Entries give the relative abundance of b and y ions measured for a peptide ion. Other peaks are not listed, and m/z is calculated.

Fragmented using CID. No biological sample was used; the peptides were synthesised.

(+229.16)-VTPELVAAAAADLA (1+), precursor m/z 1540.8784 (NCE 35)
430.286(2.00) (b2+); 527.339(4.00) (b3+); 656.382(17.00) (b4+); 769.466(25.00) (b5+); 868.534(42.99) (b6+); 939.571(45.00) (b7+);
1010.608(56.98) (b8+); 1081.646(56.98) (b9+); 1111.599(2.00) (y12+); 1152.683(49.00) (b10+); 1223.720(34.01) (b11+); 1338.747(100.00) (b12+);
1451.831(77.98) (b13+)

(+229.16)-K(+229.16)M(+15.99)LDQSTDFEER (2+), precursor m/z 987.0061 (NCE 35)
580.273(100.00) (y4+); 587.428(20.00) (b1+); 899.950(39.99) (b11++); 962.575(100.00) (b4+); 1011.438(100.00) (y8+); 1393.740(60.01) (b8+)

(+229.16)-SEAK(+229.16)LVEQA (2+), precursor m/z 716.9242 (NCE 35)
317.202(3.00) (b1+); 437.774(14.00) (b4++); 446.225(11.00) (y4+); 494.316(36.01) (b5++); 517.282(3.00) (b3+); 543.850(58.98) (b6++);
608.371(100.00) (b7++); 672.400(58.01) (b8++); 874.540(4.00) (b4+); 916.567(5.00) (y6+); 987.604(16.00) (y7+); 1086.692(8.00) (b6+);
1116.646(4.00) (y8+); 1215.735(6.00) (b7+)

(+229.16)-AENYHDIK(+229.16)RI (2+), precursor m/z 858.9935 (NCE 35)
301.207(4.00) (b1+); 430.250(11.00) (b2+); 505.819(1.00) (y6++); 544.293(11.00) (b3+); 587.351(4.00) (y7++); 644.372(20.00) (y8++);
645.461(18.01) (y3+); 707.356(13.00) (b4+); 708.893(7.00) (y9++); 715.396(7.00) (b8++); 758.545(100.00) (y4+); 793.446(56.98) (b9++);
844.415(10.00) (b5+); 873.572(11.00) (y5+); 959.442(99.02) (b6+); 1010.631(11.00) (y6+); 1072.526(4.00) (b7+); 1173.694(7.00) (y7+);
1287.737(11.00) (y8+); 1416.780(5.00) (y9+); 1429.784(3.00) (b8+)

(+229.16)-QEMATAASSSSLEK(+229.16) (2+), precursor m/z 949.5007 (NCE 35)
358.229(12.12) (b1+); 376.276(65.14) (y1+); 487.271(46.97) (b2+); 505.318(15.15) (y2+); 519.287(1.52) (y8++); 554.806(1.52) (y9++);
605.330(4.54) (y10++); 618.312(68.16) (b3+); 640.848(1.52) (y11++); 689.349(51.51) (b4+); 705.434(22.73) (y4+); 706.369(7.57) (y12++);
770.890(7.57) (y13++); 790.397(48.49) (b5+); 792.466(25.76) (y5+); 861.434(65.14) (b6+); 879.498(37.89) (y6+); 932.471(100.00) (b7+);
966.531(53.03) (y7+); 1019.503(28.78) (b8+); 1037.568(66.65) (y8+); 1106.535(10.61) (b9+); 1108.605(54.54) (y9+); 1193.567(6.06) (b10+);
1209.652(57.57) (y10+); 1280.690(51.51) (y11+); 1393.683(6.06) (b12+); 1411.730(30.30) (y12+); 1522.726(31.81) (b13+); 1540.773(31.81) (y13+)

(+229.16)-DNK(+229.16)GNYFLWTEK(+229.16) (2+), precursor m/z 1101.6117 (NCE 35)
345.197(2.00) (b1+); 376.276(9.00) (y1+); 505.318(6.00) (y2+); 575.816(2.00) (b6++); 606.366(13.00) (y3+); 649.351(5.00) (b7++);
705.893(4.00) (b8++); 792.445(18.01) (y4+); 798.932(2.00) (b9++); 816.498(5.00) (b3+); 849.456(2.00) (b10++); 872.495(4.00) (y10++);
873.519(3.00) (b4+); 905.529(13.00) (y5+); 913.978(2.00) (b11++); 929.517(100.00) (y11++); 987.562(11.00) (b5+); 1052.598(8.00) (y6+);
1150.626(7.00) (b6+); 1215.661(5.00) (y7+); 1297.694(12.00) (b7+); 1329.704(2.00) (y8+); 1386.725(8.00) (y9+); 1410.778(14.00) (b8+);
1596.858(8.00) (b9+); 1697.905(3.00) (b10+); 1826.948(7.00) (b11+); 1858.026(4.00) (y11+)

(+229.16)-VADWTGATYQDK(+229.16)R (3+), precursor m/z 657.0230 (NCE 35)
266.692(100.00) (y2++); 324.206(3.00) (y3++); 329.239(12.00) (b1+); 388.235(1.00) (y4++); 400.276(9.00) (b2+); 469.766(4.00) (y5++);
515.303(89.01) (b3+); 532.377(30.00) (y2+); 555.809(2.00) (y7++); 584.320(10.00) (y8++); 647.404(4.00) (y3+); 701.382(8.00) (b4+);
727.883(98.00) (y10++); 775.462(3.00) (y4+); 785.397(9.00) (y11++); 802.430(10.00) (b5+); 820.915(34.01) (y12++); 859.451(7.00) (b6+);
897.975(28.00) (b12++); 930.488(9.00) (b7+); 938.526(3.00) (y5+); 1031.536(6.00) (b8+); 1039.573(3.00) (y6+); 1110.610(1.00) (y7+);
1167.632(3.00) (y8+); 1194.599(1.00) (b9+); 1322.658(1.00) (b10+); 1437.685(37.01) (b11+)

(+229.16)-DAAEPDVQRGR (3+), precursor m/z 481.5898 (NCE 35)
175.119(1.00) (y1+); 232.140(2.00) (y2+); 308.188(68.99) (y5++); 345.197(4.00) (b1+); 365.701(1.00) (y6++); 388.242(2.00) (y3+);
414.228(100.00) (y7++); 416.234(4.00) (b2+); 487.271(7.00) (b3+); 516.300(1.00) (y4+); 549.786(10.00) (y10++); 606.315(1.00) (b9++);
615.369(3.00) (y5+); 616.314(48.00) (b4+); 634.825(3.00) (b10++); 713.367(2.00) (b5+); 827.448(2.00) (y7+); 828.394(22.00) (b6+)

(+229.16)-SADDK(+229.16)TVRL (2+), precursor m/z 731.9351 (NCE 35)
288.203(2.00) (y2+); 317.202(5.00) (b1+); 387.271(3.00) (y3+); 388.239(6.00) (b2+); 423.292(34.01) (y5++); 480.806(25.00) (y6++);
488.319(5.00) (y4+); 503.266(73.00) (b3+); 538.803(6.00) (b6++); 573.838(2.00) (y8++); 588.337(11.00) (b7++); 618.293(100.00) (b4+);
666.388(85.01) (b8++); 845.577(91.02) (y5+); 960.604(58.98) (y6+); 975.551(4.00) (b5+); 1075.631(4.00) (y7+); 1076.599(5.00) (b6+);
1146.668(5.00) (y8+); 1175.667(5.00) (b7+)

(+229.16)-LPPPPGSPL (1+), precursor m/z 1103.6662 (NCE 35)
470.261(2.00) (y5+); 567.314(27.00) (y6+); 664.366(10.00) (y7+); 761.419(100.00) (y8+); 875.519(8.00) (b7+); 972.572(3.00) (b8+)